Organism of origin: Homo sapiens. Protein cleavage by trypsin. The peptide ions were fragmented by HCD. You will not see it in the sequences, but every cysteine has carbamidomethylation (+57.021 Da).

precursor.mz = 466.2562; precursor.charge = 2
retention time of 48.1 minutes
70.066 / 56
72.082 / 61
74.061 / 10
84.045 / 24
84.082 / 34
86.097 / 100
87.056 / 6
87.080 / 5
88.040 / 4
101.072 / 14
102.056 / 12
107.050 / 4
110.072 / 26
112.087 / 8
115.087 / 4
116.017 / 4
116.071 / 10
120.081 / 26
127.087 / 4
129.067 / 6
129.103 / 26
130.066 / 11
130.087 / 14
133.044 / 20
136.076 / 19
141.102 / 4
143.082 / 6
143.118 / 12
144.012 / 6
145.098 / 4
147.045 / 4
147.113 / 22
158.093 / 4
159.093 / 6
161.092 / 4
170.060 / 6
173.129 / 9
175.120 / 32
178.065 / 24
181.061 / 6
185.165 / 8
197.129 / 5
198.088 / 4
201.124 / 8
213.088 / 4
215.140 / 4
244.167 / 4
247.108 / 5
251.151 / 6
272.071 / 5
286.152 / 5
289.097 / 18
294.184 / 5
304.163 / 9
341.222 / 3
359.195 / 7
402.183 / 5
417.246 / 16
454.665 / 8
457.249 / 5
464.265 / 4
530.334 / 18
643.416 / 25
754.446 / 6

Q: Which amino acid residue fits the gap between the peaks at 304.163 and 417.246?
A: The difference is 113.083, which corresponds to leucine or isoleucine (L/I), residue mass 113.084.

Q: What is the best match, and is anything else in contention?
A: {"CQLLLER": "almost certain"}

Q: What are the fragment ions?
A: 84.045 imm(E-18); 86.097 imm(L/I); 101.072 imm(Q); 102.056 imm(E); 112.087 imm(R-17); 133.044 a1; 158.093 y1-17; 175.120 y1; 272.071 b2-17; 286.152 y2-18; 289.097 b2; 304.163 y2; 402.183 b3; 417.246 y3; 457.249 p-18(2+); 530.334 y4; 643.416 y5; 754.446 y6-17

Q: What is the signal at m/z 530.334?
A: At m/z 530.334 the ion is y4, which denotes the last 4 residues (LLER), charge 1+.

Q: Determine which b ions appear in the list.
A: b2 and b3.